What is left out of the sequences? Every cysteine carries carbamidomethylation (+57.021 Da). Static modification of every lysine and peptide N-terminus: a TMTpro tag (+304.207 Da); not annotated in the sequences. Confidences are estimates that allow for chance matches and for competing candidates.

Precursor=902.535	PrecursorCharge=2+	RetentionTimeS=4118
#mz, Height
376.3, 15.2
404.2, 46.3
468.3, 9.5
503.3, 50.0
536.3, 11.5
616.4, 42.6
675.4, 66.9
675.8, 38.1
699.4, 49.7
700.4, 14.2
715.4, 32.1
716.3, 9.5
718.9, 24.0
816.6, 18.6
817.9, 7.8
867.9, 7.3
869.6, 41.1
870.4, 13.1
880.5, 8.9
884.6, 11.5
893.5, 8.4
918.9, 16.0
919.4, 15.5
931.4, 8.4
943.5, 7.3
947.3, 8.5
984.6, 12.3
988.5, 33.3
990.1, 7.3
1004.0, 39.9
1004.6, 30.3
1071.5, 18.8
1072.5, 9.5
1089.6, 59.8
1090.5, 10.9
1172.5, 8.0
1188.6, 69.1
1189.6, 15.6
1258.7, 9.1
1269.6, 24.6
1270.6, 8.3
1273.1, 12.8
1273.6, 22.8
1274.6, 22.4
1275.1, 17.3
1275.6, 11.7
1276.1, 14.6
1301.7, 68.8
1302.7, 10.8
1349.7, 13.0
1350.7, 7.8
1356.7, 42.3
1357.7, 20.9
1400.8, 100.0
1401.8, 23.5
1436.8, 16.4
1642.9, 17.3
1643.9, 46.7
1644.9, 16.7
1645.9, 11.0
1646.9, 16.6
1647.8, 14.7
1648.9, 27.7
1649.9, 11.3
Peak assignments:
- 716.3: y8
- 931.4: y11 +GGT
- 988.5: y12 +G
- 1089.6: y13 +T
- 1188.6: y14 +V
- 1301.7: y15 +I
- 1400.8: y16 +V
- 404.2: b1 +V
- 503.3: b2 +V
- 616.4: b3 +I
- 715.4: b4 +V
- 816.6: b5 +T
- 1258.7: b11
- 1071.5: y13-H2O
- 536.3: y13-H2O(2+)
- 376.3: a1
- 893.5: p-H2O(2+)
- 1090.5: y13 iso1
- 1189.6: y14 iso1
- 1302.7: y15 iso1
- 1401.8: y16 iso1
Top candidate: VVIVTGGGTGIGAATAR, 99%
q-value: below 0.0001
Order not shown by the fragments: G7-T9, G10-I11, G12-R17

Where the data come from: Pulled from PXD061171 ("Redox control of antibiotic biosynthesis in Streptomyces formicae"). Taxon: Streptomyces formicae. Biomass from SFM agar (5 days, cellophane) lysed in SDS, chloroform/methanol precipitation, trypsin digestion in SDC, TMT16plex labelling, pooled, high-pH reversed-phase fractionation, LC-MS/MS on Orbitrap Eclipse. Experimental condition: material: whole-cell biomass; medium: SFM agar; time: 5 days growth. Proteolysis was carried out with trypsin. Instrument: Orbitrap Eclipse, CID. Fragment m/z values are accurate only to about 0.5.